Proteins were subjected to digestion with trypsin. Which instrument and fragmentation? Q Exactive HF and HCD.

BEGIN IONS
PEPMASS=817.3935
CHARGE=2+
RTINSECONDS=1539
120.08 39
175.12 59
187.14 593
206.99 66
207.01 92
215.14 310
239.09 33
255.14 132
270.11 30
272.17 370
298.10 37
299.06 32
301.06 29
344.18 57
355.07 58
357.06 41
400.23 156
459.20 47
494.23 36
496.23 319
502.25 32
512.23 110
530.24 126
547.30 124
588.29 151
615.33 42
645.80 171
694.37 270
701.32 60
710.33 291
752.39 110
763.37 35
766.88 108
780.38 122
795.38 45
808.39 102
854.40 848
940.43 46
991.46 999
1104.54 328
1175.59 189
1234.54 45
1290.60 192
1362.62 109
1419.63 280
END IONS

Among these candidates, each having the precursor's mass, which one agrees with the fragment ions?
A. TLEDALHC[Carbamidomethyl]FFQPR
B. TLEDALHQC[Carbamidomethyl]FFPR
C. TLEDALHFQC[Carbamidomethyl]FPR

A, TLEDALHC[Carbamidomethyl]FFQPR. Per candidate, the matched b and y ions number 24 for A, 19 for B and 19 for C.

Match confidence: firm
Annotated peaks: 120.08 immonium F; 175.12 y(1); 187.14 a(2); 215.14 b(2); 255.14 y(2)-NH3; 272.17 y(2); 298.10 HC[Carbamidomethyl] internal; 344.18 b(3); 400.23 y(3); 459.20 b(4); 496.23 y(7)²⁺; 512.23 b(5)-H2O; 530.24 b(5); 547.30 y(4); 588.29 y(9)²⁺; 645.80 y(10)²⁺; 694.37 y(5); 701.32 y(11)-H2O²⁺; 710.33 y(11)²⁺; 766.88 y(12)²⁺; 780.38 b(7); 808.39 prec-H2O²⁺; 854.40 y(6); 940.43 b(8); 991.46 y(7); 1104.54 y(8); 1175.59 y(9); 1234.54 b(10); 1290.60 y(10); 1362.62 b(11); 1419.63 y(11)